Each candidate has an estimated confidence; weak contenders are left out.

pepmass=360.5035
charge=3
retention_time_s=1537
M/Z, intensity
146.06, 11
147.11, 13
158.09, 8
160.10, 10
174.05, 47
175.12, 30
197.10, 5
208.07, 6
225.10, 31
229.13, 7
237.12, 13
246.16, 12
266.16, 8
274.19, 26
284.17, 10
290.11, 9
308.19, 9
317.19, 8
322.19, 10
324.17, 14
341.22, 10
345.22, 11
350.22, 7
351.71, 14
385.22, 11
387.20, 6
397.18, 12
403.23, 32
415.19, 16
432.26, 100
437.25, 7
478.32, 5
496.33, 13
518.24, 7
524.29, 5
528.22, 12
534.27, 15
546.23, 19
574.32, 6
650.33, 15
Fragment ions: 403.23 -> y3; 175.12 -> y1; 274.19 -> y2; 546.23 -> b4; 415.19 -> b3; 534.27 -> y4; 397.18 -> b3-H2O; 528.22 -> b4-H2O; 385.22 -> y3-H2O; 158.09 -> y1-NH3; 518.24 -> a4; 387.20 -> a3
Matches:
* EREMMEVR, 99%
Mods: none | Calculated monoisotopic mass: 1078.4899 Da | Precursor mass error: -1.2 ppm | Share of listed intensity explained: 32% | Bond coverage: 5 of 7 | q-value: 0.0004 | Protein: Lamin-B2 (LMNB2, F1MJI7) | Location: 361-368 | Species: Bos taurus | Measured neutral mass: 1078.489 Da | Residues the ladder does not order: E1-E3

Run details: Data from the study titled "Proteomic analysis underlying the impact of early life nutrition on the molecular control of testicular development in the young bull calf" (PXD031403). Sample from Bos taurus. The sample: material: testes parenchyma. The proteins were cleaved with trypsin. Mass spectrometer: Q Exactive. Fragmentation method: HCD.